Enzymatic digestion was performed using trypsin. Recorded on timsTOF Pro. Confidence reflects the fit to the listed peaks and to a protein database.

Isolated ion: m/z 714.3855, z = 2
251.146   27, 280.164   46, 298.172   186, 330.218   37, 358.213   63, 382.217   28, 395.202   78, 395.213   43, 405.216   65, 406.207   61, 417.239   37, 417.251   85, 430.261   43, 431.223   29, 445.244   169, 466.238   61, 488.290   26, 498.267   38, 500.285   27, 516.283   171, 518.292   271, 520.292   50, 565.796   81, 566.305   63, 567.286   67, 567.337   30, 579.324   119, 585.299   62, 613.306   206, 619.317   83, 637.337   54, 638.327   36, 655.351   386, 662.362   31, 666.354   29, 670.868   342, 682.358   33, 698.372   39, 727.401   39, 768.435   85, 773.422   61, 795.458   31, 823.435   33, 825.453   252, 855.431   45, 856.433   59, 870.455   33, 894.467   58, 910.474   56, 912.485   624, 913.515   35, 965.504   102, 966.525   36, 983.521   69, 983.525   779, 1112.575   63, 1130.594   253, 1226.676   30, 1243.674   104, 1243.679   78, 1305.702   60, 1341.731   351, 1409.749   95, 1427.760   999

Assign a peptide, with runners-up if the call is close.
SPLFASGLHLSGNK
P(correct): 0.99

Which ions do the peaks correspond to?
m/z 1427.760: prec+
m/z 983.525: y10+
m/z 912.485: y9+
m/z 655.351: y6+
m/z 670.868: y13++
m/z 518.292: y5+
m/z 1130.594: y11+
m/z 825.453: y8+
m/z 298.172: b3+
m/z 516.283: b5+
m/z 445.244: b4+
m/z 965.504: y10-H2O+
m/z 417.251: a4+
m/z 768.435: y7+
m/z 565.796: y11++
m/z 1243.679: y12+
m/z 395.202: int(SGLH)
m/z 1112.575: y11-H2O+
m/z 358.213: int(PLF)
m/z 585.299: b6-H2O+
m/z 773.422: b8+
m/z 894.467: y9-H2O+
m/z 910.474: b9+
m/z 637.337: y6-H2O+
m/z 280.164: b3-H2O+
m/z 498.267: b5-H2O+
m/z 638.327: y6-NH3+
m/z 662.362: y13-NH3++
m/z 500.285: y5-H2O+